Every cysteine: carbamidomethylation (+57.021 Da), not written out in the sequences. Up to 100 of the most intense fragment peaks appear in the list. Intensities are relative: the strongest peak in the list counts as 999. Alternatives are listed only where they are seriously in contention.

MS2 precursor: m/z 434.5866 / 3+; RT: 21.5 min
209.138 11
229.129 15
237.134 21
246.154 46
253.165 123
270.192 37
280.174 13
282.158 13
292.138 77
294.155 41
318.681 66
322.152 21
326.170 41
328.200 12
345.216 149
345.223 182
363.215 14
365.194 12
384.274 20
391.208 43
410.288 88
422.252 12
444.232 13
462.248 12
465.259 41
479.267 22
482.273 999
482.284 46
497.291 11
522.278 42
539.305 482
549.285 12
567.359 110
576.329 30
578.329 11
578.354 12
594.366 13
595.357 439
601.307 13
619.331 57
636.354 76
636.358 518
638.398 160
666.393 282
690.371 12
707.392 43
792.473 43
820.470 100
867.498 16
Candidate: LRPDLAPGHVAR
Reliability: 0.99
Alternative assignments: n/a
Mods: none
Calculated monoisotopic mass: 1300.7364 Da
Error: +1.2 ppm
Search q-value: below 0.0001
Protein: Peptidyl-prolyl cis-trans isomerase (CCNA_01655, A0A0H3C7Y1)
Protein's organism: Caulobacter vibrioides
Precursor neutral mass: 1300.738 Da
Annotation: 209.138 is int(HV-CO) | 229.129 is y2-NH3 | 237.134 is int(HV) | 246.154 is y2 | 253.165 is b2-NH3 | 270.192 is b2 | 292.138 is int(PGH) | 294.155 is int(GHV) | 318.681 is y6(2+) | 326.170 is int(PDL) | 328.200 is y3-NH3 | 345.223 is y3 | 365.194 is int(GHVA) | 391.208 is int(PGHV) | 462.248 is int(PGHVA) | 465.259 is y4-NH3 | 479.267 is b9(2+) | 482.273 is b4 | 482.284 is y4 | 522.278 is y5-NH3 | 539.305 is y5 | 567.359 is a5 | 578.329 is b5-NH3 | 595.357 is b5 | 619.331 is y6-NH3 | 636.358 is y6 | 638.398 is a6 | 666.393 is b6 | 690.371 is y7-NH3 | 707.392 is y7 | 792.473 is a8 | 820.470 is b8

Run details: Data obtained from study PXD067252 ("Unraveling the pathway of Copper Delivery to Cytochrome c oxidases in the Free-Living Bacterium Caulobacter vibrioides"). Sample: Caulobacter vibrioides NA1000. The sample: strain: NA1000; material: whole cells. Proteins were proteolysed with trypsin. Instrument of acquisition: timsTOF Pro.